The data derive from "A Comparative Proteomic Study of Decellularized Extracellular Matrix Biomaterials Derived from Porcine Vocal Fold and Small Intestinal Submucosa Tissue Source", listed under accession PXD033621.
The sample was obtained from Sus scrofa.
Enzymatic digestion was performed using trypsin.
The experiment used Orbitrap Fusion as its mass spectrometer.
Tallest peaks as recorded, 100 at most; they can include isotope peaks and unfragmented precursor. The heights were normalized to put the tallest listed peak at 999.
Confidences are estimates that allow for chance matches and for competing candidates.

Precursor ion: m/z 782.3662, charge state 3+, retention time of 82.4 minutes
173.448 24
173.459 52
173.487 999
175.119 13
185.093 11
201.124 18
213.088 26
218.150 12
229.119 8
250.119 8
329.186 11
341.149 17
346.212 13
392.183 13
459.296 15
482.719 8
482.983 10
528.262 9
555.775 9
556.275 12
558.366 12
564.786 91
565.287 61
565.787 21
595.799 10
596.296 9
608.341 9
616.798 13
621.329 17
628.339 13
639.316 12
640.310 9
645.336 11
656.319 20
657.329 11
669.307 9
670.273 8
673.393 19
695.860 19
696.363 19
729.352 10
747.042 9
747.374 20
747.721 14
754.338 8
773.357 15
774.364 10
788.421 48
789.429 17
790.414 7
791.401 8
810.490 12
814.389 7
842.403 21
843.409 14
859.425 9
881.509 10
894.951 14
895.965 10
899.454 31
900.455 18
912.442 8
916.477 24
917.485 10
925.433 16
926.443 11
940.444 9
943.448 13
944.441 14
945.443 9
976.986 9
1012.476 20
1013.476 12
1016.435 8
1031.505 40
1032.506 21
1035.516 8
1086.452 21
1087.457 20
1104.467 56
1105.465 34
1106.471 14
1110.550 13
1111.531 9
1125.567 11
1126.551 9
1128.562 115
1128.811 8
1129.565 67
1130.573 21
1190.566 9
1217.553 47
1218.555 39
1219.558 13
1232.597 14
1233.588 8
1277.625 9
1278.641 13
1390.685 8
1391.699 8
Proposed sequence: NYLHQWTC[+58.0055]LPDQN[+0.9840]DVIQAK (98%)
PTMs: carboxymethylation on C8 and deamidation on N13
Formula: C103H153N27O34S
Monoisotopic mass: 2344.0794 Da
Mass error: -1.1 ppm
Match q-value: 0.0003
Observed mass: 2344.077 Da
Order not fixed by the main ion series: N1-H4, A18-K19
Assignments:
1128.562 y10
564.786 y10++
1129.565 y10 13C
565.287 y10++ 13C
1104.467 b8
788.421 y7
1217.553 b9
1031.505 y9
1218.555 b9 13C
1105.465 b8 13C
899.454 y8-NH3
916.477 y8
842.403 b6
1086.452 b8-H2O
1130.573 y10 13C2
1032.506 y9 13C
565.787 y10++ 13C2
1087.457 b8-H2O 13C
656.319 b5
673.393 y6
900.455 y8-NH3 13C
201.124 y2-NH3
341.149 internal-PDQ
789.429 y7 13C
621.329 y11++
925.433 b7-H2O
459.296 y4
1106.471 b8 13C2
843.409 b6 13C
1219.558 b9 13C2
346.212 y3
943.448 b7
1110.550 y10-H2O
556.275 y10-NH3++
218.150 y2
558.366 y5
926.443 b7-H2O 13C
329.186 y3-NH3
917.485 y8 13C
528.262 b4
1111.531 y10-NH3
555.775 y10-H2O++
250.119 a2
670.273 internal-PDQN[+0.9840]DV